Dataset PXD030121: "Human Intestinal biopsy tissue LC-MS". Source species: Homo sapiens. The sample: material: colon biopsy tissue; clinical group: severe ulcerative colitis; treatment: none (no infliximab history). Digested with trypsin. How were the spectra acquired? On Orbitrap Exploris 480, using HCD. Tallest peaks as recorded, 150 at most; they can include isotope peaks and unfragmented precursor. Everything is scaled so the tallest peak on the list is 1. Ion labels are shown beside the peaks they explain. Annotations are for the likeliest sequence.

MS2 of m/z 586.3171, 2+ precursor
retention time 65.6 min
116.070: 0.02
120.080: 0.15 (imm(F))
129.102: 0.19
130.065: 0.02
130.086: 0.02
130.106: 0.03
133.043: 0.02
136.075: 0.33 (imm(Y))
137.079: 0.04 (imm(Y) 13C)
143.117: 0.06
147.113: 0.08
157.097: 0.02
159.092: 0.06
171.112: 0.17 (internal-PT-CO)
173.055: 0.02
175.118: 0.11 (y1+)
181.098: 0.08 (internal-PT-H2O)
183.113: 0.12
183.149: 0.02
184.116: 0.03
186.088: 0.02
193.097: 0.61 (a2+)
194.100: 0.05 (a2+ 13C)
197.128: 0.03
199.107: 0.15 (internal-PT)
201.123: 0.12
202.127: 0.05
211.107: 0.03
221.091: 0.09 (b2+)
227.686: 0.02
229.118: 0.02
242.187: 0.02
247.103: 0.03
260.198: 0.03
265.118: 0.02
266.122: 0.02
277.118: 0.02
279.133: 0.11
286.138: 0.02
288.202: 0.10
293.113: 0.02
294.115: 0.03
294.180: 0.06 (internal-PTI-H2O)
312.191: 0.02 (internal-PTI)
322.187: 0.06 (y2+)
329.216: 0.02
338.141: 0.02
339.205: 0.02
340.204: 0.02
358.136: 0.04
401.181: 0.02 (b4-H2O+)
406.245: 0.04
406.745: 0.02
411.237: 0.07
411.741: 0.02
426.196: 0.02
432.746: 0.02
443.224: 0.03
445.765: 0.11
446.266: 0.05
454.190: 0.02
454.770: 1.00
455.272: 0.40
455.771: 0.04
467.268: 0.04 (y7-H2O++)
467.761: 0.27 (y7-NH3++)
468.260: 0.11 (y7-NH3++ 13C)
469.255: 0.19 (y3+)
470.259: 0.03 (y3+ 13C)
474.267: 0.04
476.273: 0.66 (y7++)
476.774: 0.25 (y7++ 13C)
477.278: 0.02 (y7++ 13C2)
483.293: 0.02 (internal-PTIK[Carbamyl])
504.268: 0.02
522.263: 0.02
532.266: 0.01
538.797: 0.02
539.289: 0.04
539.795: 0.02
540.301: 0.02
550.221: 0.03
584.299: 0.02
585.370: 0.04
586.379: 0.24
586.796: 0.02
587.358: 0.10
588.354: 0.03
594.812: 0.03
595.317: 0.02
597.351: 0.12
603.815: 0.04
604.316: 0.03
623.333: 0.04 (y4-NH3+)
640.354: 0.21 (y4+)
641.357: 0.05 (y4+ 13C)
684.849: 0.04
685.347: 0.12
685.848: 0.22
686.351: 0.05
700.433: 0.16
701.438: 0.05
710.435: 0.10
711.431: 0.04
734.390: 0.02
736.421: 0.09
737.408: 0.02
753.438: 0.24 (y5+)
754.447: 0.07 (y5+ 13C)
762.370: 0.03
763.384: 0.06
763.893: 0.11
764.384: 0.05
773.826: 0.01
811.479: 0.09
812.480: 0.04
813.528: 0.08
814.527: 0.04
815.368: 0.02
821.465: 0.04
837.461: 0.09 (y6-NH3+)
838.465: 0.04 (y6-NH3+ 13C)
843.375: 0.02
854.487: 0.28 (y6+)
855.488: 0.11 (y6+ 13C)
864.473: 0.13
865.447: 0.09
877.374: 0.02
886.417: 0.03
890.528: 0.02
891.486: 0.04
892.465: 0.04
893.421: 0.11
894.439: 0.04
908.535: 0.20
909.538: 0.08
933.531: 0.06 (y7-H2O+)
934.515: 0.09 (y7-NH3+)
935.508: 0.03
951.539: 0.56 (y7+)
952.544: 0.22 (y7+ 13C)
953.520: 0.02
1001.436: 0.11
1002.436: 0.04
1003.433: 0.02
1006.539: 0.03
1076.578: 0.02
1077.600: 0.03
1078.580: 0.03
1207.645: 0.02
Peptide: GYPTIK[Carbamyl]FFR (confidence 90%)
Modified residues: carbamylation on K6
Formula: C57H82N14O13
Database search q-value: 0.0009
Protein match: Protein disulfide-isomerase (P4HB, P07237)
Species: Homo sapiens
Measured neutral mass: 1170.620 Da
Order taken from the database: G1-Y2